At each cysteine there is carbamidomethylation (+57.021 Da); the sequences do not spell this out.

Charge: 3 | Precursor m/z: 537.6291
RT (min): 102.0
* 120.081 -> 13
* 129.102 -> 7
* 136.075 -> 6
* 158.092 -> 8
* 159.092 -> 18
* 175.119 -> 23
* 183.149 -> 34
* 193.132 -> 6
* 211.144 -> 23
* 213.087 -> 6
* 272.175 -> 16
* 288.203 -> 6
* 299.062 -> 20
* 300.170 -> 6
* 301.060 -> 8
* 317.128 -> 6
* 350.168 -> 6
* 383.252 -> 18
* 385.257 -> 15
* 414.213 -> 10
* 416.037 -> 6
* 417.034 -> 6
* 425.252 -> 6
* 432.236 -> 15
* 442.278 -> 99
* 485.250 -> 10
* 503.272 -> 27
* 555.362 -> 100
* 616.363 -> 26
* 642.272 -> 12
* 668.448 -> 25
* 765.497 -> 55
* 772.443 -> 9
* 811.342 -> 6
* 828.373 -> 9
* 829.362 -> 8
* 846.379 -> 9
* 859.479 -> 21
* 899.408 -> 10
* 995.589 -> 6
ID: WLNAMTEPLLGPIR
Match probability: 0.99
Mass error: +0.3 ppm
Intensity explained: 72%
Neutral mass: 1609.865 Da
Ion assignments: y5 (555.362), y4 (442.278), y7 (765.497), internal-PL-CO (183.149), y6 (668.448), y1 (175.119), internal-PL (211.144), W immonium (159.092), y7++ (383.252), a2 (272.175), y3 (385.257), b4 (485.250), b3 (414.213), b7 (846.379), b7-H2O (828.373), b7-NH3 (829.362), y1-NH3 (158.092), b2 (300.170), internal-NAM (317.128), y4-NH3 (425.252), y2 (288.203), y9 (995.589), y3++ (193.132)

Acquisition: This one is from Methylocystis hydrogenophila. Experimental condition: strain: SC2; material: cells. Proteins were proteolysed with trypsin. Note that the instrument was Q Exactive.